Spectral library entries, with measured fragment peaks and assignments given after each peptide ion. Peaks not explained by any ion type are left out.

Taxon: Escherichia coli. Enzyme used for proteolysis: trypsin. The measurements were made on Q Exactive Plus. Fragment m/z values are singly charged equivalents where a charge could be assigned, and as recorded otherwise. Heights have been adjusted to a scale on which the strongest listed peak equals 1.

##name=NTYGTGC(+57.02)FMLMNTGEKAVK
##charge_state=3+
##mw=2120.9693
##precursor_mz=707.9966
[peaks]
  104.053   0.09 (imm M)
  120.081   0.13 (imm F)
  129.103   0.03 (y1-H2O)
  136.076   0.40 (imm Y)
  147.112   0.03 (y1)
  188.104   0.38 (a2)
  198.087   0.10 (b2-H2O)
  216.098   0.38 (b2)
  246.179   0.03 (y2)
  317.217   0.05 (y3)
  361.152   0.03 (b3-H2O)
  379.158   0.03 (b3)
  701.998   0.03 (precursor-H2O+++)
  732.435   0.04 (y7)
  793.381   0.23 (y14++)
  843.904   0.10 (y15++)
  846.469   0.20 (y8)
  863.910   0.03 (y16-NH3++)
  883.343   0.03 (b8-H2O)
  977.500   0.22 (y9)
  1090.589   0.23 (y10)
  1221.634   0.07 (y11)
  1743.814   0.95 (y16)
  1906.884   1.00 (y17)
Estimated probability: 0.99

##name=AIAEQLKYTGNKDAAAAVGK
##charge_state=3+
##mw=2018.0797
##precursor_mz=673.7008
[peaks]
  129.103   0.08 (y1-H2O)
  147.114   0.03 (y1)
  157.134   0.27 (a2)
  185.129   0.14 (b2)
  201.088   0.01 (int. AE)
  204.134   0.07 (y2)
  256.168   0.03 (b3)
  303.205   0.03 (y3)
  329.147   0.02 (int. AEQ)
  374.242   0.01 (y4)
  442.231   0.01 (int. IAEQ)
  513.267   0.01 (b5)
  516.317   0.01 (y6)
  587.355   0.03 (y7)
  702.383   0.06 (y8)
  909.485   0.01 (y18-NH3++)
  1265.662   0.03 (y13)
  1506.839   0.05 (y15)
  1634.894   0.04 (y16)
  1763.938   0.09 (y17)
  1834.971   0.64 (y18)
  1948.063   0.04 (y19)
  2019.089   1.00 (precursor)
Estimated probability: 0.99